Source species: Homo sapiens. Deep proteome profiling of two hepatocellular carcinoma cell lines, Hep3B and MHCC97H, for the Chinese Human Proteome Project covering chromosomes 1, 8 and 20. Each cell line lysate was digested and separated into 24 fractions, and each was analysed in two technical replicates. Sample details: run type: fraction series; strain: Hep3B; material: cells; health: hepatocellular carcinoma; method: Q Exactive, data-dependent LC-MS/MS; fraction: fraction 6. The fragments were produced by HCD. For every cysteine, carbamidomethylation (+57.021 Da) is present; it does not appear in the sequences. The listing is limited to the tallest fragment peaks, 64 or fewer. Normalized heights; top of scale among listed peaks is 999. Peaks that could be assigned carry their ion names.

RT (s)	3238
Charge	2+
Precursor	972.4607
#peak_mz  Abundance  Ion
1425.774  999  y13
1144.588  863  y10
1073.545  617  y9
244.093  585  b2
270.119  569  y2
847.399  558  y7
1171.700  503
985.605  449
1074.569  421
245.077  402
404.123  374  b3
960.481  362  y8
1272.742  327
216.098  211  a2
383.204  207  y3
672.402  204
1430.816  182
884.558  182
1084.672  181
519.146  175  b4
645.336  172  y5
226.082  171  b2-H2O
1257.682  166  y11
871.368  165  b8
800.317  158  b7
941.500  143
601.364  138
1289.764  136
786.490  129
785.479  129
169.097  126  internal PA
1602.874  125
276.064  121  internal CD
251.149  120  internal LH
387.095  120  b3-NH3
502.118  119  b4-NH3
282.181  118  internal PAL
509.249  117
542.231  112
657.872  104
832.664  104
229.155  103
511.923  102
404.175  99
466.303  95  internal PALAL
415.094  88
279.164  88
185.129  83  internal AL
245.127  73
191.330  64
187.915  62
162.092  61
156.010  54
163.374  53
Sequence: NECDPALALLSDYVLHN, confident
Modifications: only the fixed ones | Bonds covered: 11 of 16 | Protein match: 26S proteasome non-ATPase regulatory subunit 2 (PSMD2, Q13200) | Protein positions: 457-473 | Protein's organism: Homo sapiens | Neutral mass: 1942.907 Da | Order not fixed by the main ion series: N1-E2, P5-A6, S11-D12, Y13-V14, H16-N17